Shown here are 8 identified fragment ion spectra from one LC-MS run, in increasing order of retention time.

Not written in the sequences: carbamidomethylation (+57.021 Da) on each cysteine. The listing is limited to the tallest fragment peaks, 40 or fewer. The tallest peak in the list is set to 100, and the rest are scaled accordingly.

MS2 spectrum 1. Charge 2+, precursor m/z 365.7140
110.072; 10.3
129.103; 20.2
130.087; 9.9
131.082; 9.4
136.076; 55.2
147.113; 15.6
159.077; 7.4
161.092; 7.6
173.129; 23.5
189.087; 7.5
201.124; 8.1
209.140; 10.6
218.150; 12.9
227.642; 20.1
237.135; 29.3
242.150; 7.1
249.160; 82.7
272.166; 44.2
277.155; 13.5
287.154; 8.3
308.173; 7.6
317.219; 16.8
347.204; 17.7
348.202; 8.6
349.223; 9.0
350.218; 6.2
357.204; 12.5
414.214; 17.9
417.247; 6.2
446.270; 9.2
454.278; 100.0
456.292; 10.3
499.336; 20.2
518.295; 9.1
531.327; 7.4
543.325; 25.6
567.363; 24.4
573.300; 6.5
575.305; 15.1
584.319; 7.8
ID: YIHVAK (0.90)
Monoisotopic mass: 729.4174 Da; Bond coverage: 5 of 5; Residues whose order the peaks leave open: none
Ion assignments:
110.072; 10.3 "Imm-H"
129.103; 20.2 "y1-18"
130.087; 9.9 "y1-17"
131.082; 9.4 "unknown"
136.076; 55.2 "Imm-Y"
147.113; 15.6 "y1"
159.077; 7.4 "unknown"
161.092; 7.6 "unknown"
173.129; 23.5 "unknown"
189.087; 7.5 "unknown"
201.124; 8.1 "y2-17"
209.140; 10.6 "internal HV-28"
218.150; 12.9 "y2"
227.642; 20.1 "y4^2"
237.135; 29.3 "internal HV"
242.150; 7.1 "unknown"
249.160; 82.7 "a2"
272.166; 44.2 "unknown"
277.155; 13.5 "b2"
287.154; 8.3 "unknown"
308.173; 7.6 "internal HVA"
317.219; 16.8 "y3"
347.204; 17.7 "unknown"
348.202; 8.6 "unknown"
349.223; 9.0 "unknown"
350.218; 6.2 "internal IHV"
357.204; 12.5 "prec-17^2"
414.214; 17.9 "b3"
417.247; 6.2 "unknown"
446.270; 9.2 "unknown"
454.278; 100.0 "y4"
456.292; 10.3 "unknown"
499.336; 20.2 "unknown"
518.295; 9.1 "unknown"
531.327; 7.4 "unknown"
543.325; 25.6 "unknown"
567.363; 24.4 "y5"
573.300; 6.5 "unknown"
575.305; 15.1 "unknown"
584.319; 7.8 "b5"

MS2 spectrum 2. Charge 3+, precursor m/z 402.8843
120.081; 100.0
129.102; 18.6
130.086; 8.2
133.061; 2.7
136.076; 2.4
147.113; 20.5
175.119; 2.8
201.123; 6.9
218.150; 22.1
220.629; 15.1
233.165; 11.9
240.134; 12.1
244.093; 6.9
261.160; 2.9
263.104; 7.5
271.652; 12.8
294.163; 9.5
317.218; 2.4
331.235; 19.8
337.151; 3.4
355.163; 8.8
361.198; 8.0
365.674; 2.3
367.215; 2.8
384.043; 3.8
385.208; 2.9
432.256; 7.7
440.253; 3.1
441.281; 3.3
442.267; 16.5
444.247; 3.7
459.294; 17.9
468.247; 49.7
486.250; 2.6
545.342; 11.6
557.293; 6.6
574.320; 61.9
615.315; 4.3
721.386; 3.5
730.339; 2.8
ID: (ac)-SKDIFDQLAK (0.99)
Monoisotopic mass: 1205.6292 Da; Bond coverage: 6 of 9; Residues whose order the peaks leave open: S1-I4
Ion assignments:
120.081; 100.0 "Imm-F"
129.102; 18.6 "y1-18"
130.086; 8.2 "y1-17"
133.061; 2.7 "unknown"
136.076; 2.4 "unknown"
147.113; 20.5 "y1"
175.119; 2.8 "unknown"
201.123; 6.9 "y2-17"
218.150; 22.1 "y2"
220.629; 15.1 "unknown"
233.165; 11.9 "internal IF-28"
240.134; 12.1 "b2-18"
244.093; 6.9 "internal DQ"
261.160; 2.9 "internal IF"
263.104; 7.5 "internal FD"
271.652; 12.8 "unknown"
294.163; 9.5 "unknown"
317.218; 2.4 "unknown"
331.235; 19.8 "y3"
337.151; 3.4 "unknown"
355.163; 8.8 "b3-18"
361.198; 8.0 "y6^2"
365.674; 2.3 "b6-18^2"
367.215; 2.8 "unknown"
384.043; 3.8 "unknown"
385.208; 2.9 "unknown"
432.256; 7.7 "unknown"
440.253; 3.1 "unknown"
441.281; 3.3 "y4-18"
442.267; 16.5 "y4-17"
444.247; 3.7 "unknown"
459.294; 17.9 "y4"
468.247; 49.7 "b4-18"
486.250; 2.6 "b4"
545.342; 11.6 "unknown"
557.293; 6.6 "y5-17"
574.320; 61.9 "y5"
615.315; 4.3 "b5-18"
721.386; 3.5 "y6"
730.339; 2.8 "b6-18"

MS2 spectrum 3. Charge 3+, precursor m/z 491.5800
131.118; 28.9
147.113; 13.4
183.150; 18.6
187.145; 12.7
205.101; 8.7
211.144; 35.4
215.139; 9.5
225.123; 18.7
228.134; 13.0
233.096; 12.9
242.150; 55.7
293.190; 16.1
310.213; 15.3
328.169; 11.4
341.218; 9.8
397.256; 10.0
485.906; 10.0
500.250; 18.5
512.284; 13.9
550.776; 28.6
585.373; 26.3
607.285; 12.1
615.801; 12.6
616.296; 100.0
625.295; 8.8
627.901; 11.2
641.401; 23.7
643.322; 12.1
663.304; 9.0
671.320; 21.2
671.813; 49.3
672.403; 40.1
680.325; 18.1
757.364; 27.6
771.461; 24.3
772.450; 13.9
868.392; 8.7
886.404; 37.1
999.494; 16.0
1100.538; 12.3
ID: LQMTIENMN(deam)HLK (0.99)
Monoisotopic mass: 1471.7163 Da; Bond coverage: 10 of 11; Residues whose order the peaks leave open: H10-L11
Ion assignments:
131.118; 28.9 "unknown"
147.113; 13.4 "y1"
183.150; 18.6 "unknown"
187.145; 12.7 "internal TI-28"
205.101; 8.7 "internal MT-28"
211.144; 35.4 "unknown"
215.139; 9.5 "internal TI"
225.123; 18.7 "b2-17"
228.134; 13.0 "unknown"
233.096; 12.9 "internal MT"
242.150; 55.7 "b2"
293.190; 16.1 "unknown"
310.213; 15.3 "unknown"
328.169; 11.4 "unknown"
341.218; 9.8 "unknown"
397.256; 10.0 "y3"
485.906; 10.0 "prec-17^3"
500.250; 18.5 "y8^2"
512.284; 13.9 "y4"
550.776; 28.6 "y9^2"
585.373; 26.3 "unknown"
607.285; 12.1 "y10-18^2"
615.801; 12.6 "unknown"
616.296; 100.0 "y10^2"
625.295; 8.8 "unknown"
627.901; 11.2 "unknown"
641.401; 23.7 "unknown"
643.322; 12.1 "y5"
663.304; 9.0 "unknown"
671.320; 21.2 "y11-18^2"
671.813; 49.3 "y11-17^2"
672.403; 40.1 "unknown"
680.325; 18.1 "y11^2"
757.364; 27.6 "y6"
771.461; 24.3 "unknown"
772.450; 13.9 "unknown"
868.392; 8.7 "y7-18"
886.404; 37.1 "y7"
999.494; 16.0 "y8"
1100.538; 12.3 "y9"

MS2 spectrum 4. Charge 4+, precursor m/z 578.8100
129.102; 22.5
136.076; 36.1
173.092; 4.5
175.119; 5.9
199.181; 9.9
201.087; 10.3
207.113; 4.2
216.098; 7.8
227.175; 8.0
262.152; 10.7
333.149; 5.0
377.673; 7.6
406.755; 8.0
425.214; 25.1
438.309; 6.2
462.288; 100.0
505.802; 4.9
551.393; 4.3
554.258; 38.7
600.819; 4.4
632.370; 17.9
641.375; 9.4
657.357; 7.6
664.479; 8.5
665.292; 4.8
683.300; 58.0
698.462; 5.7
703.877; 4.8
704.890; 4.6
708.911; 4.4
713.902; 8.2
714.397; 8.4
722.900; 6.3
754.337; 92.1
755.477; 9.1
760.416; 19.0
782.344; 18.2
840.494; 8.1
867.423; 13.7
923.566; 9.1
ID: IIKPVLTQESATYIAEEYSR with an M+1 precursor (0.90)
Monoisotopic mass: 2310.2107 Da; Bond coverage: 11 of 19; Residues whose order the peaks leave open: K3-V5, T7-T12
Ion assignments:
129.102; 22.5 "unknown"
136.076; 36.1 "Imm-Y"
173.092; 4.5 "internal AT"
175.119; 5.9 "y1"
199.181; 9.9 "a2"
201.087; 10.3 "internal AE"
207.113; 4.2 "unknown"
216.098; 7.8 "unknown"
227.175; 8.0 "b2"
262.152; 10.7 "y2"
333.149; 5.0 "y5-18^2"
377.673; 7.6 "y6^2"
406.755; 8.0 "unknown"
425.214; 25.1 "y3"
438.309; 6.2 "internal IKPV"
462.288; 100.0 "unknown"
505.802; 4.9 "unknown"
551.393; 4.3 "b5"
554.258; 38.7 "y4"
600.819; 4.4 "unknown"
632.370; 17.9 "b12-18^2"
641.375; 9.4 "b12^2"
657.357; 7.6 "unknown"
664.479; 8.5 "b6"
665.292; 4.8 "y5-18"
683.300; 58.0 "y5"
698.462; 5.7 "unknown"
703.877; 4.8 "unknown"
704.890; 4.6 "unknown"
708.911; 4.4 "unknown"
713.902; 8.2 "b13-18^2"
714.397; 8.4 "b13-17^2"
722.900; 6.3 "b13^2"
754.337; 92.1 "y6"
755.477; 9.1 "unknown"
760.416; 19.0 "unknown"
782.344; 18.2 "unknown"
840.494; 8.1 "unknown"
867.423; 13.7 "y7"
923.566; 9.1 "unknown"

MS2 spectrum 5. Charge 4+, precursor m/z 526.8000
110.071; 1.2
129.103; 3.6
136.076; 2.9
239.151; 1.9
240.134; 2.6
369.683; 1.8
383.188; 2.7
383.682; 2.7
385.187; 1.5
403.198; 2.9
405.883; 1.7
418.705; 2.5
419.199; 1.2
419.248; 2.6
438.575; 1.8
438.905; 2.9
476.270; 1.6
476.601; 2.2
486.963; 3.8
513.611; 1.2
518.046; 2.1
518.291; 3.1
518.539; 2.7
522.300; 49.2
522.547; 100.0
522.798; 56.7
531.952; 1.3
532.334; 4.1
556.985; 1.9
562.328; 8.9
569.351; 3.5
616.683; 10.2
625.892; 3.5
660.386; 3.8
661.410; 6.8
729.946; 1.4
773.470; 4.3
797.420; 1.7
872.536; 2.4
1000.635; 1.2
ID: QKYPEHAIHKVLQLMLR (0.99)
Monoisotopic mass: 2103.1775 Da; Bond coverage: 12 of 16; Residues whose order the peaks leave open: Q1-K2, P4-E5, M15-R17
Ion assignments:
110.071; 1.2 "Imm-H"
129.103; 3.6 "unknown"
136.076; 2.9 "Imm-Y"
239.151; 1.9 "b2-18"
240.134; 2.6 "b2-17"
369.683; 1.8 "unknown"
383.188; 2.7 "b6-18^2"
383.682; 2.7 "b6-17^2"
385.187; 1.5 "unknown"
403.198; 2.9 "b3-17"
405.883; 1.7 "unknown"
418.705; 2.5 "b7-18^2"
419.199; 1.2 "b7-17^2"
419.248; 2.6 "y3"
438.575; 1.8 "unknown"
438.905; 2.9 "unknown"
476.270; 1.6 "unknown"
476.601; 2.2 "unknown"
486.963; 3.8 "y12^3"
513.611; 1.2 "unknown"
518.046; 2.1 "unknown"
518.291; 3.1 "unknown"
518.539; 2.7 "unknown"
522.300; 49.2 "prec-18^4"
522.547; 100.0 "prec-17^4"
522.798; 56.7 "prec-17^4 isotope"
531.952; 1.3 "unknown"
532.334; 4.1 "y4"
556.985; 1.9 "unknown"
562.328; 8.9 "y14^3"
569.351; 3.5 "y9^2"
616.683; 10.2 "y15^3"
625.892; 3.5 "y10^2"
660.386; 3.8 "y5"
661.410; 6.8 "y11^2"
729.946; 1.4 "y12^2"
773.470; 4.3 "y6"
797.420; 1.7 "unknown"
872.536; 2.4 "y7"
1000.635; 1.2 "y8"

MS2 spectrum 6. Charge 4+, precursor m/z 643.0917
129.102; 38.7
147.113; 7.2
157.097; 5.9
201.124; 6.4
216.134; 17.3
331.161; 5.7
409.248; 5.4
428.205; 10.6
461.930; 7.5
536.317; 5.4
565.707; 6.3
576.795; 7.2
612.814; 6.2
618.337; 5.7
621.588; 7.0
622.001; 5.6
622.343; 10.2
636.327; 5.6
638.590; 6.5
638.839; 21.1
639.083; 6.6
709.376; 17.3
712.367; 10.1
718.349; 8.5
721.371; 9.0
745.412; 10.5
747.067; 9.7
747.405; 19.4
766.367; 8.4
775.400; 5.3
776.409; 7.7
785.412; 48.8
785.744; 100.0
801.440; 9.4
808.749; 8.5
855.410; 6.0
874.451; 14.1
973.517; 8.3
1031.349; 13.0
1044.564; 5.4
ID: SKDIFDQLAKSLAPSIHGHDYVK (0.99)
Monoisotopic mass: 2568.3336 Da; Bond coverage: 12 of 22; Residues whose order the peaks leave open: S1-K2, I4-D6, Q7-A9, S11-A13, P14-S15, G18-D20
Ion assignments:
129.102; 38.7 "y1-18"
147.113; 7.2 "y1"
157.097; 5.9 "unknown"
201.124; 6.4 "internal SL"
216.134; 17.3 "b2"
331.161; 5.7 "b3"
409.248; 5.4 "y3"
428.205; 10.6 "y7^2"
461.930; 7.5 "unknown"
536.317; 5.4 "unknown"
565.707; 6.3 "unknown"
576.795; 7.2 "y10^2"
612.814; 6.2 "unknown"
618.337; 5.7 "unknown"
621.588; 7.0 "unknown"
622.001; 5.6 "y17^3"
622.343; 10.2 "unknown"
636.327; 5.6 "unknown"
638.590; 6.5 "prec-18^4"
638.839; 21.1 "prec-17^4"
639.083; 6.6 "unknown"
709.376; 17.3 "b13^2"
712.367; 10.1 "y13^2"
718.349; 8.5 "y6"
721.371; 9.0 "unknown"
745.412; 10.5 "unknown"
747.067; 9.7 "y20^3"
747.405; 19.4 "y20^3 isotope"
766.367; 8.4 "unknown"
775.400; 5.3 "b21^3"
776.409; 7.7 "y14^2"
785.412; 48.8 "y21^3"
785.744; 100.0 "y21^3 isotope"
801.440; 9.4 "b15^2"
808.749; 8.5 "unknown"
855.410; 6.0 "y7"
874.451; 14.1 "unknown"
973.517; 8.3 "unknown"
1031.349; 13.0 "unknown"
1044.564; 5.4 "unknown"

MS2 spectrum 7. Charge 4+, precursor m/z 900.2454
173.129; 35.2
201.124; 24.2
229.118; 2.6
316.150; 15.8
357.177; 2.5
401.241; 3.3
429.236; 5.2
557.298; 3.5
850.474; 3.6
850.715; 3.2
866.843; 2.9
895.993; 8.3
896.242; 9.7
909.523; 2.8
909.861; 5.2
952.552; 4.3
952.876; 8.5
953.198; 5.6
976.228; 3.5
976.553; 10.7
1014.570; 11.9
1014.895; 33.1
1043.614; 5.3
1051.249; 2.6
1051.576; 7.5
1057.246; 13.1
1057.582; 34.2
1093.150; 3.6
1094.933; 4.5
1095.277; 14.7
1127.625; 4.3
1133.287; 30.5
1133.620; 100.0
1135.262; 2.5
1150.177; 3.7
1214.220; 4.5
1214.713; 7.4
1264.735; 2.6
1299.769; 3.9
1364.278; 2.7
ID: TVDLQDAEEAVELVQYAYFKKVLEKEKKRK (0.90)
Monoisotopic mass: 3596.9454 Da; Bond coverage: 10 of 29; Residues whose order the peaks leave open: T1-V2, E9-V11, E12-L13, Q15-K30
Ion assignments:
173.129; 35.2 "a2"
201.124; 24.2 "b2"
229.118; 2.6 "unknown"
316.150; 15.8 "b3"
357.177; 2.5 "internal DLQ"
401.241; 3.3 "a4"
429.236; 5.2 "b4"
557.298; 3.5 "b5"
850.474; 3.6 "unknown"
850.715; 3.2 "unknown"
866.843; 2.9 "unknown"
895.993; 8.3 "prec-17^4"
896.242; 9.7 "prec-17^4 isotope"
909.523; 2.8 "y22^3"
909.861; 5.2 "y22^3 isotope"
952.552; 4.3 "y23^3"
952.876; 8.5 "unknown"
953.198; 5.6 "unknown"
976.228; 3.5 "y24^3"
976.553; 10.7 "unknown"
1014.570; 11.9 "y25^3"
1014.895; 33.1 "unknown"
1043.614; 5.3 "y16^2"
1051.249; 2.6 "unknown"
1051.576; 7.5 "unknown"
1057.246; 13.1 "y26^3"
1057.582; 34.2 "y26^3 isotope"
1093.150; 3.6 "y17^2"
1094.933; 4.5 "y27^3"
1095.277; 14.7 "y27^3 isotope"
1127.625; 4.3 "unknown"
1133.287; 30.5 "y28^3"
1133.620; 100.0 "y28^3 isotope"
1135.262; 2.5 "unknown"
1150.177; 3.7 "unknown"
1214.220; 4.5 "y19^2"
1214.713; 7.4 "y19^2 isotope"
1264.735; 2.6 "unknown"
1299.769; 3.9 "unknown"
1364.278; 2.7 "unknown"

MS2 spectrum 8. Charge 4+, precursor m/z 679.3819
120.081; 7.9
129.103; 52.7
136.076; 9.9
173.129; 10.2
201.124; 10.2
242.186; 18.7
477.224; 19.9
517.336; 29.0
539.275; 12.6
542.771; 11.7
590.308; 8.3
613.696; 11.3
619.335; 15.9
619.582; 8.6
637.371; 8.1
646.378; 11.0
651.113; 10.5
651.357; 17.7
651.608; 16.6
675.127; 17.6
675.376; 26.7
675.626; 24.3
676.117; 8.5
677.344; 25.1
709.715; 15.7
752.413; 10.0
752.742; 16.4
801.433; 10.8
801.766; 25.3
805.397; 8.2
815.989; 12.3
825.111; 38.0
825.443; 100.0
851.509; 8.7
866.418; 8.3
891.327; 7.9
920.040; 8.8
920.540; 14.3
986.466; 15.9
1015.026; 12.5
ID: LKAFKVALLDVFREAHAQSIGMNR (0.98)
Monoisotopic mass: 2713.4850 Da; Bond coverage: 13 of 23; Residues whose order the peaks leave open: V6-D10, V11-E14, G21-R24
Ion assignments:
120.081; 7.9 "Imm-F"
129.103; 52.7 "unknown"
136.076; 9.9 "unknown"
173.129; 10.2 "unknown"
201.124; 10.2 "unknown"
242.186; 18.7 "b2"
477.224; 19.9 "y4"
517.336; 29.0 "unknown"
539.275; 12.6 "y14^3"
542.771; 11.7 "y10^2"
590.308; 8.3 "y5"
613.696; 11.3 "b16^3"
619.335; 15.9 "unknown"
619.582; 8.6 "unknown"
637.371; 8.1 "b17^3"
646.378; 11.0 "unknown"
651.113; 10.5 "y23^4"
651.357; 17.7 "unknown"
651.608; 16.6 "unknown"
675.127; 17.6 "prec-17^4"
675.376; 26.7 "prec-17^4 isotope"
675.626; 24.3 "prec-17^4 2nd isotope"
676.117; 8.5 "unknown"
677.344; 25.1 "y6"
709.715; 15.7 "y19^3"
752.413; 10.0 "y20^3"
752.742; 16.4 "y20^3 isotope"
801.433; 10.8 "y21^3"
801.766; 25.3 "y21^3 isotope"
805.397; 8.2 "y7"
815.989; 12.3 "b14^2"
825.111; 38.0 "y22^3"
825.443; 100.0 "y22^3 isotope"
851.509; 8.7 "b15^2"
866.418; 8.3 "unknown"
891.327; 7.9 "unknown"
920.040; 8.8 "b16^2"
920.540; 14.3 "b16^2 isotope"
986.466; 15.9 "unknown"
1015.026; 12.5 "unknown"

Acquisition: The sample originates from Homo sapiens. The peptides result from digestion with trypsin. Acquired with HCD fragmentation.